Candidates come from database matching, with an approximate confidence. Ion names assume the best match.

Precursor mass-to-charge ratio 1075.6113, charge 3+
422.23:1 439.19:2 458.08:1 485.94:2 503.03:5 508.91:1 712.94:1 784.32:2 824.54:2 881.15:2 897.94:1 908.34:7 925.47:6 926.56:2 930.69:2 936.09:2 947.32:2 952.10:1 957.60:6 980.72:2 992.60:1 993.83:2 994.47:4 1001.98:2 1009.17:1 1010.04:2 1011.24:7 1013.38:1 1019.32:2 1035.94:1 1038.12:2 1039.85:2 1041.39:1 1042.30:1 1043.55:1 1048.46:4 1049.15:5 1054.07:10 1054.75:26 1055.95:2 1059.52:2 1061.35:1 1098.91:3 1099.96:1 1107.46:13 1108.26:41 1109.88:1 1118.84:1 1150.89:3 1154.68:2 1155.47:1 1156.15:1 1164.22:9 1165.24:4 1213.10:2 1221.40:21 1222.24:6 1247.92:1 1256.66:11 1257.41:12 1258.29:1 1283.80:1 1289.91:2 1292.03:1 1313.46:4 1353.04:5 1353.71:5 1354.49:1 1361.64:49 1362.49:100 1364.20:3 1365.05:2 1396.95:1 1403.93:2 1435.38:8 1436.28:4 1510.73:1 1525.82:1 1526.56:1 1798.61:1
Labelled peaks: 925.47: y9, 824.54: y15++, 930.69: y17++ +VI, 1107.46: y21++, 1164.22: y22++ +I, 1221.40: y23++ +N, 1256.66: y24++ +A, 1313.46: y25++ +L, 1361.64: y26++ +P, 1435.38: y27++ +M[Oxidation], 503.03: b5, 1011.24: b10, 485.94: b5-NH3, 994.47: b10-NH3, 926.56: y9 M+1
Interpretation: IGNAM[Oxidation]PLANIPVGTVIHNIETKPGKGGQLIR - firm, 99%
Modifications: oxidation on M5; Chemical formula: C142H242N42O41S; Matched intensity: 31%; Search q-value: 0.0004; Order not fixed by the main ion series: I1-A4, P11-T14, V15-I16, H17-K22, P23-R31

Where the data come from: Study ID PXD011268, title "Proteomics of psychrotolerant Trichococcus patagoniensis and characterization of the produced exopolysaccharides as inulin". Species of origin: Trichococcus patagoniensis. The sample: strain: DSM 18806T; material: cells; treatment: growth at 30 °C; extract: French press lysate, in-gel tryptic digest; fraction: gel slice c. The proteins had been digested by trypsin. Mass spectrometer LTQ Orbitrap, fragmentation CID. The fragment scans are low resolution (about ±0.5 m/z).